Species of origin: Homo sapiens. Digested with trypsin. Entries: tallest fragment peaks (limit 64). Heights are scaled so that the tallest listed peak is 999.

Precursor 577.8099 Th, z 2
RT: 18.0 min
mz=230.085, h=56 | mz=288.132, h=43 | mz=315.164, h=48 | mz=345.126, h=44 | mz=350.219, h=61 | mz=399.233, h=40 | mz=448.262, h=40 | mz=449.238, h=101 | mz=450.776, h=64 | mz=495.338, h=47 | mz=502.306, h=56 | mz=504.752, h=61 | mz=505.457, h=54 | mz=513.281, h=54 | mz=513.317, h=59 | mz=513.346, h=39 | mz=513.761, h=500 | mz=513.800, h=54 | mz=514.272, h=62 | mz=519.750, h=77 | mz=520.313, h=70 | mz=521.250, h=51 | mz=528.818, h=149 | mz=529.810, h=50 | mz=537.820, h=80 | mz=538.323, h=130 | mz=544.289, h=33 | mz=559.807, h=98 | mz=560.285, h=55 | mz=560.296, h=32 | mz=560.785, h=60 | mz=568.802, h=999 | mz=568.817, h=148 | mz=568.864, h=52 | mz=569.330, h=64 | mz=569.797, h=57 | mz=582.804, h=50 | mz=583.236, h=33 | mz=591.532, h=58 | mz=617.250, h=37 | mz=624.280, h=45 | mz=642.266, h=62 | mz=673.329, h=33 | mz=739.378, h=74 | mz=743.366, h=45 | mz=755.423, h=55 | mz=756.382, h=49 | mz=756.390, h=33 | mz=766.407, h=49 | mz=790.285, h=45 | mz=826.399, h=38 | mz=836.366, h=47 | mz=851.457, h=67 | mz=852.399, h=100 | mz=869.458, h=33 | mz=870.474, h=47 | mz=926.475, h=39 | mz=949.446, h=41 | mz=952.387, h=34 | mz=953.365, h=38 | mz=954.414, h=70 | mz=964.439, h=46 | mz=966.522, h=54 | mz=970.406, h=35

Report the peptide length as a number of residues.
The peptide has 8 residues.

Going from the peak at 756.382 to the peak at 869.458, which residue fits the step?
The spacing comes out at 113.076. That corresponds to leucine or isoleucine (L/I), residue mass 113.084.

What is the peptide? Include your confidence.
ERLY(+79.97)PLRK - confident, 99%

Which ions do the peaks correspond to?
y(4) (513.346), y(5) (756.382), y(6) (869.458), y(7)^2+ (513.281), b(3) (399.233), b(4) (642.266), b(6) (852.399), b(7)^2+ (504.752), y(4)-H2O (495.338), p-H3PO4^2+ (528.818), p-H2O^2+ (568.802)

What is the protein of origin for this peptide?
Large ribosomal subunit protein uL29 (RPL35, P42766), residues 111 to 118.

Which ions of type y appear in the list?
y4, y5, y6 and y7.

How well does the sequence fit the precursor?
theoretical_mz=577.8077; error=+3.8 ppm.